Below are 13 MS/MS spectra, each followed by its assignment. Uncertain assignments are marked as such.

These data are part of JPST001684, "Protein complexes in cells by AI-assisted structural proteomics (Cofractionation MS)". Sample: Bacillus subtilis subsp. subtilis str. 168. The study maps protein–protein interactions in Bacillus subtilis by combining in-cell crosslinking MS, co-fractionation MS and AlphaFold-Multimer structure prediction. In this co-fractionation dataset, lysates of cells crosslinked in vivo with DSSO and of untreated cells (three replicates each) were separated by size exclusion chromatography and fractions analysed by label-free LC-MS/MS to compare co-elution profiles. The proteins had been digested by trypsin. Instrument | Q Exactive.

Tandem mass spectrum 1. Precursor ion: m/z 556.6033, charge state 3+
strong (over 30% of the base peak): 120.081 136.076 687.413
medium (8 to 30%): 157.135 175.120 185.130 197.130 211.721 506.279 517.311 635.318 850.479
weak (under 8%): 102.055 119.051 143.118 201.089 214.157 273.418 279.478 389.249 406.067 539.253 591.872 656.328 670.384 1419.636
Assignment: ALAESIFGDEESMIR 90%
Modified residues: none
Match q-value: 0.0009
Peak identities:
102.06  E immonium
120.08  F immonium
157.14  a2+
175.12  y1+
185.13  b2+
506.28  y4+
635.32  y5+

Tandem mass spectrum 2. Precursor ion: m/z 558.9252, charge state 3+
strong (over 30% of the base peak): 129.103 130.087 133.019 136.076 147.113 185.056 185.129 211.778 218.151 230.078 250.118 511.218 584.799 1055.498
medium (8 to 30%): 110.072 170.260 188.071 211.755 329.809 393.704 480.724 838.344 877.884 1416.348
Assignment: DNNYLDDEHEVIAK 90%
Modified residues: none
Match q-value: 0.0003
Peak identities:
110.07  H immonium
129.10  y1-H2O+
130.09  y1-NH3+
136.08  Y immonium
147.11  y1+
185.13  int(IA)
218.15  y2+
230.08  b2+
584.80  y10++
1055.50  y9+

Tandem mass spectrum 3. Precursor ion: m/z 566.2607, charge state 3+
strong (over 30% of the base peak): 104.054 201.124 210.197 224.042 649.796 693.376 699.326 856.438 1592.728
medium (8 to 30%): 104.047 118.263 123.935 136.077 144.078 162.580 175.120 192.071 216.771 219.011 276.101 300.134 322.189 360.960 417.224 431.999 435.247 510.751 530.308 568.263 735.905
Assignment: NGQVYDADRDTWTR 90%
Modified residues: none
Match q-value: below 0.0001
Peak identities:
136.08  Y immonium
144.08  a2+
175.12  y1+
300.13  b3+
510.75  y8++
568.26  y9++
649.80  y10++
699.33  y11++

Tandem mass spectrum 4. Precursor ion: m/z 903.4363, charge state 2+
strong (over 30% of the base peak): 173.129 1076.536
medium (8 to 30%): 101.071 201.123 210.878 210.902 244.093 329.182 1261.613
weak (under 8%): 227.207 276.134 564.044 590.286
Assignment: SIQDTGQPEFIQDTAR 90%
Modified residues: none
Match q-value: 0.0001
Peak identities:
101.07  Q immonium
173.13  a2+
201.12  b2+
244.09  int(QD)
329.18  b3+
590.29  y5+
1076.54  y9+
1261.61  y11+

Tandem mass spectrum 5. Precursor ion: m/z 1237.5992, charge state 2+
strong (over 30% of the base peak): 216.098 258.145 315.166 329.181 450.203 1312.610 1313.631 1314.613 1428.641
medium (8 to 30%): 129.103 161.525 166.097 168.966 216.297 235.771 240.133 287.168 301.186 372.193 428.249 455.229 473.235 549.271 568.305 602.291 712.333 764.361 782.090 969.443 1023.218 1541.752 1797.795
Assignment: ISGAVGTYANIDPFVEQYVC[+71.0371]EK 90%
Peak identities:
129.10  y1-H2O+
216.10  int(SGA)
240.13  b3-H2O+
258.15  b3+
301.19  a4+
315.17  int(SGAV)
329.18  b4+
428.25  b5+
450.20  y3+
473.24  int(IDPF)
549.27  y4+
568.31  b7-H2O+
712.33  y5+
764.36  int(PFVEQY)
969.44  y7+
1312.61  y10+

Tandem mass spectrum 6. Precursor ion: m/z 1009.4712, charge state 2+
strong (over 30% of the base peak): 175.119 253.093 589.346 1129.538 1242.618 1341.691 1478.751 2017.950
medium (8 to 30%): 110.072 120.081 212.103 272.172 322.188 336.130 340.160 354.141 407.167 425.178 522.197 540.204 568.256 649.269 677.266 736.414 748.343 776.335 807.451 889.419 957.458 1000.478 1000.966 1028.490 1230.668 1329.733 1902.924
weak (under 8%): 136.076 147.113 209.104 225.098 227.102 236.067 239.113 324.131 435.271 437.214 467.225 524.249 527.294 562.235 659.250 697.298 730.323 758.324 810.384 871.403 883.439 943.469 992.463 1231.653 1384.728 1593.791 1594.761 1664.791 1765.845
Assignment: DHTADHVITAFIEMFDR 99%
Modified residues: none
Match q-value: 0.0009
Peak identities:
110.07  H immonium
120.08  F immonium
175.12  y1+
225.10  a2+
239.11  int(HT)
253.09  b2+
324.13  int(ADH)
336.13  b3-H2O+
354.14  b3+
407.17  b4-H2O+
425.18  b4+
437.21  y3+
522.20  b5-H2O+
540.20  b5+
568.26  y4+
649.27  a6+
659.25  b6-H2O+
677.27  b6+
697.30  y5+
748.34  a7+
758.32  b7-H2O+
776.34  b7+
810.38  y6+
871.40  b8-H2O+
883.44  y15++
889.42  b8+
957.46  y7+
1000.48  prec-H2O++
1000.97  prec-NH3++
1028.49  y8+
1129.54  y9+
1242.62  y10+
1341.69  y11+
1478.75  y12+
1593.79  y13+
1902.92  y16+
2017.95  prec+

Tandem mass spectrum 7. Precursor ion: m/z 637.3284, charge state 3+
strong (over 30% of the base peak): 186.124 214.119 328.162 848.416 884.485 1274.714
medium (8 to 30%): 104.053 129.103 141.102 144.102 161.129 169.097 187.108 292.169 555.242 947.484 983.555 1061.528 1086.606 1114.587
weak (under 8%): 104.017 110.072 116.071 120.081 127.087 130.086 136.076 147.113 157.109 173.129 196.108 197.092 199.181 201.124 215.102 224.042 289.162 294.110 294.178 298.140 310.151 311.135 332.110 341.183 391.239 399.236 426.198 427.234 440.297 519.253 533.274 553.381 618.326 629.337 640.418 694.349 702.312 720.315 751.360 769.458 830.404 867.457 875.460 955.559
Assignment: DVLGTHVNQAGSLVTENR 70%
Peak identities:
110.07  H immonium
157.11  y1-H2O+
187.11  a2+
197.09  b2-H2O+
215.10  b2+
289.16  y2+
519.25  y4+
618.33  y5+
875.46  y8+

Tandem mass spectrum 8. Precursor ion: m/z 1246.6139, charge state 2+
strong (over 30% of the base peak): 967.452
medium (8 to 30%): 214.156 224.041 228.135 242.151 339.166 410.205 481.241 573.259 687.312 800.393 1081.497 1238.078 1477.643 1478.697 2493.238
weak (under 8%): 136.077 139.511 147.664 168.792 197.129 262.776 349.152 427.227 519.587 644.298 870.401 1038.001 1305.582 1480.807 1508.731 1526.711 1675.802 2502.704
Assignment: QLNAYGGIVVTASHNPPEYNGYK 90%
Modified residues: none
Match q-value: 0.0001
Peak identities:
136.08  Y immonium
214.16  a2+
228.14  int(LN)
242.15  b2+
339.17  b3-NH3+
349.15  int(NAY)
410.21  b4-NH3+
427.23  b4+
481.24  y4+
573.26  b5-NH3+
644.30  y5+
687.31  b7-NH3+
800.39  b8-NH3+
870.40  y7+
967.45  y8+
1081.50  y9+
1238.08  prec-NH3++
1305.58  y11+
1477.64  y13+
1508.73  b15-NH3+
1675.80  y15+

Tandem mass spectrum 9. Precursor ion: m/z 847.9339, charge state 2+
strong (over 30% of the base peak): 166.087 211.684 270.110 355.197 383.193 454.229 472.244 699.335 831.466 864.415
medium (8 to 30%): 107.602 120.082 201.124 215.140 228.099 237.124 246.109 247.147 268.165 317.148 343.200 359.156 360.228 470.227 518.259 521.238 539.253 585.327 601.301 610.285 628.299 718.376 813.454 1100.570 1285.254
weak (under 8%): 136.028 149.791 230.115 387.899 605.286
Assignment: VAPDSAASFNQYRLR 90%
Modified residues: none
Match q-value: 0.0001
Peak identities:
120.08  F immonium
268.17  b3+
355.20  a4+
383.19  b4+
470.23  b5+
699.34  b8+

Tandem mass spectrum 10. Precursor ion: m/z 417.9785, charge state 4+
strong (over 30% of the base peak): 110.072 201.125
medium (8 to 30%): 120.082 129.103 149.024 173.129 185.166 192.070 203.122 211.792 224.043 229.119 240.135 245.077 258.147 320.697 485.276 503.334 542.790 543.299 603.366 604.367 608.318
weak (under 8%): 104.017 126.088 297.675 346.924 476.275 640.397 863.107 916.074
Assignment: GSIVDIDETVHSIRK 90%
Modified residues: none
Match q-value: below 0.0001
Peak identities:
110.07  H immonium
129.10  y1-H2O+
240.14  b3-H2O+
258.15  b3+
320.70  y5++
476.28  y8-H2O++
485.28  y8++
503.33  y4+
542.79  y9++
640.40  y5+

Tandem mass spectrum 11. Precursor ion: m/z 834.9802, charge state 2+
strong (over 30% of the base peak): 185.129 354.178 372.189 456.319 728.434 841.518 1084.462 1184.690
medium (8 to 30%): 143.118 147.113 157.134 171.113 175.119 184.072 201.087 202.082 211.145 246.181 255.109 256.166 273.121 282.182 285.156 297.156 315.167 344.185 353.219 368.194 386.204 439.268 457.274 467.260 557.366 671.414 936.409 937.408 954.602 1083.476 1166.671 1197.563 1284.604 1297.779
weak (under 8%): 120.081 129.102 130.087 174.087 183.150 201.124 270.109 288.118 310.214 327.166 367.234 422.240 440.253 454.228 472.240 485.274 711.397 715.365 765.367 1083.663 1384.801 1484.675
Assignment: VANSITELIGNTPIVK 99%
Modified residues: none
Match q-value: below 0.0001
Peak identities:
129.10  y1-H2O+
130.09  y1-NH3+
143.12  a2+
147.11  y1+
171.11  b2+
174.09  int(NS-CO)
183.15  int(PI-CO)
184.07  int(NS-H2O)
201.12  int(SI)
202.08  int(NS)
211.15  int(PI)
246.18  y2+
255.11  int(ANS-H2O)
273.12  int(ANS)
285.16  b3+
297.16  int(NSI-H2O)
310.21  int(PIV)
315.17  int(NSI)
344.19  int(ITE)
354.18  b4-H2O+
372.19  b4+
386.20  int(ANSI)
456.32  y4+
457.27  a5+
467.26  b5-H2O+
485.27  b5+
557.37  y5+
671.41  y6+
711.40  y7-NH3+
715.37  b7+
728.43  y7+
841.52  y8+
954.60  y9+
1166.67  y11-H2O+
1184.69  y11+
1297.78  y12+
1384.80  y13+

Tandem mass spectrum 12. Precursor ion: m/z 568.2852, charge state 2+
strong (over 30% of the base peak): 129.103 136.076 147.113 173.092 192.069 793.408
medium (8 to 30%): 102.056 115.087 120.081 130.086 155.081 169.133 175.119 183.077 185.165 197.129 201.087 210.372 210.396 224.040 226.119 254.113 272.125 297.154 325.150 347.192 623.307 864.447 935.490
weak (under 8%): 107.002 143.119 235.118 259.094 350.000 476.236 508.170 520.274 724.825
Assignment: EAAAGIFEAEK 99%
Modified residues: none
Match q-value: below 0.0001
Peak identities:
102.06  a1+
120.08  F immonium
129.10  y1-H2O+
130.09  y1-NH3+
147.11  y1+
173.09  a2+
183.08  b2-H2O+
201.09  b2+
254.11  b3-H2O+
272.13  b3+
325.15  b4-H2O+
347.19  y3+
476.24  y4+
623.31  y5+
793.41  y7+
864.45  y8+
935.49  y9+

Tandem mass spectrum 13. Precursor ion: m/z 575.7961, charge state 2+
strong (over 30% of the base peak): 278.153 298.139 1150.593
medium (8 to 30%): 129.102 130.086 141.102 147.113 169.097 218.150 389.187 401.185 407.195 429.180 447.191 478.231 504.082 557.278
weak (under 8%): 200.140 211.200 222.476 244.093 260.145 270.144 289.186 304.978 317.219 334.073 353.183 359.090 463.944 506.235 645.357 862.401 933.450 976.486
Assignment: RFSDINEAAK 90%
Modified residues: none
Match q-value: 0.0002
Peak identities:
129.10  y1-H2O+
130.09  y1-NH3+
147.11  y1+
200.14  y2-H2O+
218.15  y2+
289.19  y3+
506.24  b4+
645.36  y6+
862.40  b7+
933.45  b8+